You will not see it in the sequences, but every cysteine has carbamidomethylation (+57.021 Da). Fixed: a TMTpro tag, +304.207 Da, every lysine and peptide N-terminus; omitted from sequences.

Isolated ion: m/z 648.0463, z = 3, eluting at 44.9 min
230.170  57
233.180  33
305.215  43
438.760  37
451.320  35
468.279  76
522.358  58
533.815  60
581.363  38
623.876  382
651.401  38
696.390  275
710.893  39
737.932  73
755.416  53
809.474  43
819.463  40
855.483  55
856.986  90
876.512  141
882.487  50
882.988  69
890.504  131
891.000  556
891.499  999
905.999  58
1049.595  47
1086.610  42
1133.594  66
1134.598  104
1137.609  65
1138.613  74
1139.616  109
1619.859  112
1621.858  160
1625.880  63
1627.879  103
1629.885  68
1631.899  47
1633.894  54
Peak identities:
y1	451.320
y2	522.358
y3	651.401
y5	876.512
y5^2	438.760
y8^2	623.876
y10^2	737.932
b1	468.279
b2	581.363
b3	696.390
b4	809.474
b6^2	533.815
b9^2	710.893
b6-NH3	1049.595
intact tag	305.215
Peptide call: YIDITRPQEAK
Probability: 0.99
Modifications: only the fixed ones
Error: -0.5 ppm
Explained intensity: 30%
Neutral mass: 1941.117 Da

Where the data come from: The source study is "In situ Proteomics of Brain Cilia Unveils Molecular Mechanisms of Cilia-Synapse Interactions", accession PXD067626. In terms of species, the sample is from Mus musculus. Sample conditions: extract: streptavidin-enriched biotinylated proteins; fraction: fraction 7. Enzyme: trypsin. MS2 fragmentation method: HCD.